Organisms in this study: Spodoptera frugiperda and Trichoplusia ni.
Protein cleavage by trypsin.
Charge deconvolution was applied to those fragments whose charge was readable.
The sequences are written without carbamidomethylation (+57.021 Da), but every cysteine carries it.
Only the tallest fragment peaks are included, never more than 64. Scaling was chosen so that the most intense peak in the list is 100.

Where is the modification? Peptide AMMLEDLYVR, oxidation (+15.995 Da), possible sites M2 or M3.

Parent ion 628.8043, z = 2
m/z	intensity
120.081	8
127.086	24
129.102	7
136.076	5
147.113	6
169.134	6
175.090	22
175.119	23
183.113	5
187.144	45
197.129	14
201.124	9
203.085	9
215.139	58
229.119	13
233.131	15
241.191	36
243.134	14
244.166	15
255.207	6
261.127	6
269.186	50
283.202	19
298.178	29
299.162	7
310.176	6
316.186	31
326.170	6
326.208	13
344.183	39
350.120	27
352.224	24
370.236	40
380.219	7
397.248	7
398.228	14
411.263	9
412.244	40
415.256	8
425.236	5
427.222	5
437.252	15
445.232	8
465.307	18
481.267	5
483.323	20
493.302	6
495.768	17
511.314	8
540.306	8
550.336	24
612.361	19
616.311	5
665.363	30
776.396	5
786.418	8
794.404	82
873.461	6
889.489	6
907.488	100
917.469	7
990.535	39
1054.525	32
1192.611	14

So it is M3: AMM(ox)LEDLYVR. The ions b2 at 203.085 and y8 at 1054.525 fit M3 and not M2.

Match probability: 99%
Assigned peaks: {"immonium Y": 136.076, "a2": 175.090, "y1": 175.119, "b2": 203.085, "b3": 350.120, "y3": 437.252, "y4": 550.336, "y5": 665.363, "y6-H2O": 776.396, "y6": 794.404, "y7": 907.488, "y8": 1054.525}